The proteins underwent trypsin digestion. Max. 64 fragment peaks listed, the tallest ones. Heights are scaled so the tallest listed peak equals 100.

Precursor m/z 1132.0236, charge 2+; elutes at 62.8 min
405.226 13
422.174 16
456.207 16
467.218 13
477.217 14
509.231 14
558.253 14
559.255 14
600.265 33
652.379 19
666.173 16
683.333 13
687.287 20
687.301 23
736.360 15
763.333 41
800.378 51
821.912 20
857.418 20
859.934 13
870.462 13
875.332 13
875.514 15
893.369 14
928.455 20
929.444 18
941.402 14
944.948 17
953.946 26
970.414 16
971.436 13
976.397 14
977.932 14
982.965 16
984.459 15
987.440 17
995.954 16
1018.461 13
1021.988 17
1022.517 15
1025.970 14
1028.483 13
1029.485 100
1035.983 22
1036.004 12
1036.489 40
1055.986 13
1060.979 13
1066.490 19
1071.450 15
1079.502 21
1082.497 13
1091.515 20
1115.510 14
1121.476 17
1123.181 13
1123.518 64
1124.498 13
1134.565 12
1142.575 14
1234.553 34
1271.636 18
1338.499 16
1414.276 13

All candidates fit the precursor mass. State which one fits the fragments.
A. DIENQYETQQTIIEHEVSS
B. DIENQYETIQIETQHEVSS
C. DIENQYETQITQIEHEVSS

C

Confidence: 99%
Marked peaks:
mz,ion
558.25,y5
600.27,b5
687.30,y6
763.33,b6
800.38,y7
875.33,b7-NH3
928.46,y8
944.95,y16-NH3(2+)
976.40,b8-NH3
977.93,b16-NH3(2+)
1029.49,y9
1035.98,b17(2+)
1036.49,b17(2+) isotope
1079.50,b18(2+)
1121.48,b9
1123.52,prec-NH3(2+)
1142.58,y10
1234.55,b10